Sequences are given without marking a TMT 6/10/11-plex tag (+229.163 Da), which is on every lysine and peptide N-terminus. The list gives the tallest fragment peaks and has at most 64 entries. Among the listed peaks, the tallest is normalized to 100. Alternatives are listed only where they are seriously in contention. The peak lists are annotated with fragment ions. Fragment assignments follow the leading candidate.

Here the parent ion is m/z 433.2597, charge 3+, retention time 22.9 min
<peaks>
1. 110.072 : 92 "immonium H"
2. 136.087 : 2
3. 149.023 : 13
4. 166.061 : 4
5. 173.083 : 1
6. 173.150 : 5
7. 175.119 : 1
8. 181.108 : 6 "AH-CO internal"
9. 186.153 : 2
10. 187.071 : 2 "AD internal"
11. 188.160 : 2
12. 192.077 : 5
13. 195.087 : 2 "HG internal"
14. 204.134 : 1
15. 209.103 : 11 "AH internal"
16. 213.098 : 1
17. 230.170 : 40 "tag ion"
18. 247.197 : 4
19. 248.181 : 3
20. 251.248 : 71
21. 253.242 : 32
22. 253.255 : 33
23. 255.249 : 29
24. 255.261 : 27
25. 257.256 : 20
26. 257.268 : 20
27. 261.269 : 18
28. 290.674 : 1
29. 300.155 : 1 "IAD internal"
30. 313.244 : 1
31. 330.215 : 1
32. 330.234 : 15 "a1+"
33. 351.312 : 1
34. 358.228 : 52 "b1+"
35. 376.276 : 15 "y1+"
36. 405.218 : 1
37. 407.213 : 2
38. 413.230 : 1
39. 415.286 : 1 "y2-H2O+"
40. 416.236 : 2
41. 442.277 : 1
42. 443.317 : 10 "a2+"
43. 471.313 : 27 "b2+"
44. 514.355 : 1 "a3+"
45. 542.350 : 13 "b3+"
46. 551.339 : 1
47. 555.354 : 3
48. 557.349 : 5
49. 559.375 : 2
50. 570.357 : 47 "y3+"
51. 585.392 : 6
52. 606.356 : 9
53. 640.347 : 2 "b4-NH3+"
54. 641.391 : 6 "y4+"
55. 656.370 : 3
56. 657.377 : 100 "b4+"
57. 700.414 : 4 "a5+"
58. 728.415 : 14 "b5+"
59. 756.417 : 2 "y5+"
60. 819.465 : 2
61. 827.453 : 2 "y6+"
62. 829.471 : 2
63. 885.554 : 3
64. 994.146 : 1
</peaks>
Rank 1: QIADAHGK 98%
PTMs: only the fixed ones
Molecular formula: C51[13C]8H98N14[15N]2O16
Error: +1.3 ppm
Neutral mass: 1296.757 Da
Stretches of unproven order: H6-G7

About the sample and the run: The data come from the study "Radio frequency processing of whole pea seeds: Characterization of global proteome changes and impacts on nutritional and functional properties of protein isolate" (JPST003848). Sample: Lathyrus oleraceus subsp. oleraceus. Protein isolate from pea seeds, TMT labelling, fractionation into 8 fractions per plex, LC-MS/MS on Q Exactive. Sample details: material: seed protein isolate. Digestion enzyme: trypsin. The instrument was Q Exactive.